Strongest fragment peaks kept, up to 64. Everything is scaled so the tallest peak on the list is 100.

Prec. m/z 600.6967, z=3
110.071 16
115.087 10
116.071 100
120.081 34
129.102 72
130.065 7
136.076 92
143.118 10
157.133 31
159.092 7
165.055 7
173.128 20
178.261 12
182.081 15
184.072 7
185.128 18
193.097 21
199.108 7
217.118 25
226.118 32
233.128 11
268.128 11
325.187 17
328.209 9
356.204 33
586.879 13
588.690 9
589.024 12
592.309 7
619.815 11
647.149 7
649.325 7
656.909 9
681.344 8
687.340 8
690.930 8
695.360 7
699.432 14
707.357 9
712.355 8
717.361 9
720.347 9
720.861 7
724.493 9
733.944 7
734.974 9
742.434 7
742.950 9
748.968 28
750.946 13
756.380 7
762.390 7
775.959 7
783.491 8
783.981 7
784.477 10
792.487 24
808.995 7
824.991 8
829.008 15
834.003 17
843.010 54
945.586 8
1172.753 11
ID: ALLVRYTKKVPQVSTP
ID confidence: 90%
Modified residues: none; Formula: C83H142N22O22; Precursor mass error: +0.8 ppm; Intensity explained: 46%; Cleavages seen: 7 of 15; Protein: Albumin (ALB, P02768); Position in protein: 430-445; Observed mass: 1799.068 Da; Order taken from the database: A1-L2, L3-K8, K9-V10, P11-Q12
Ions assigned:
- y(1), 116.07
- immonium Y, 136.08
- b(15)++, 843.01
- internal-PQ, 226.12
- a(2), 157.13
- b(13)++, 748.97
- y(2), 217.12
- b(14)++, 792.49
- b(2), 185.13
- b(15)-H2O++, 834.00
- internal-VPQ, 325.19
- b(12)++, 699.43
- b(10)++, 586.88
- b(10), 1172.75
- b(8), 945.59
- y(2)-H2O, 199.11

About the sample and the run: Species: Homo sapiens. Recorded for this sample: material: brain tumor tissue; clinical group: medulloblastoma; extract: HLA class II immunoprecipitation (Tü39 and L243). No protease digestion was performed before the peptides were measured. For these measurements the instrument was Orbitrap Fusion Lumos and fragmentation was done by HCD.